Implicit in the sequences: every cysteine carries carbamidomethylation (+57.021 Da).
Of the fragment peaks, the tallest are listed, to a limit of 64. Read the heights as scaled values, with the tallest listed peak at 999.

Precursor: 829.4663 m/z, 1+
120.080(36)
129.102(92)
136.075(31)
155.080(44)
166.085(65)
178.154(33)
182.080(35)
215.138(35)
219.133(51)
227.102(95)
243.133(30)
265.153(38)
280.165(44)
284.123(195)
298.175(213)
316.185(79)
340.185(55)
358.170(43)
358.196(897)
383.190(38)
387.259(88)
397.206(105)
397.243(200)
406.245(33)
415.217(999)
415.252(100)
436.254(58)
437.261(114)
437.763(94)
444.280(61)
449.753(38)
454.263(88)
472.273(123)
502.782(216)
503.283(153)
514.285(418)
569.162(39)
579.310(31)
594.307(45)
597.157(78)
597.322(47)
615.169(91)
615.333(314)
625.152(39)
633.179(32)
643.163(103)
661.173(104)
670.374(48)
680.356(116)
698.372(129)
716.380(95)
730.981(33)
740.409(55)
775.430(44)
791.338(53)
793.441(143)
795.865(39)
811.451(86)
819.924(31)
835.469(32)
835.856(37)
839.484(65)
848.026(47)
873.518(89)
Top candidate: ITTVGPEL, probability 99%
Modifications: none; Chemical formula: C37H64N8O13; Monoisotopic mass: 828.4593 Da; Mass error: -0.3 ppm; Explained intensity: 63%; Bond coverage: 6 of 7; Protein match: HEAT repeat-containing protein 5B (HEATR5B, Q9P2D3); Position in protein: 1007-1014; Precursor neutral mass: 828.459 Da; Order taken from the database: P6-E7
Assigned peaks:
* 358.196 = y(3)
* 415.217 = y(4)
* 514.285 = y(5)
* 615.333 = y(6)
* 716.380 = y(7)
* 215.138 = b(2)
* 316.185 = b(3)
* 415.252 = b(4)
* 472.273 = b(5)
* 698.372 = b(7)
* 243.133 = y(2)-H2O
* 340.185 = y(3)-H2O
* 397.206 = y(4)-H2O
* 597.322 = y(6)-H2O
* 397.243 = b(4)-H2O
* 454.263 = b(5)-H2O
* 680.356 = b(7)-H2O
* 387.259 = a(4)
* 444.280 = a(5)
* 670.374 = a(7)
* 811.451 = prec-H2O
* 155.080 = internal GP
* 227.102 = internal PE
* 284.123 = internal GPE
* 383.190 = internal VGPE

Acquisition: Experimental condition: organism: Homo sapiens infected with Mycobacterium bovis BCG; strain: THP-1; material: macrophage-like cells (PMA-differentiated); treatment: infection with BCG-GFP; extract: HLA class I-bound peptides (W6/32 immunoprecipitation); fraction: pooled odd HPLC fractions. Sample preparation did not include digestion with a protease. Measurements were performed with Orbitrap Fusion Lumos as the instrument.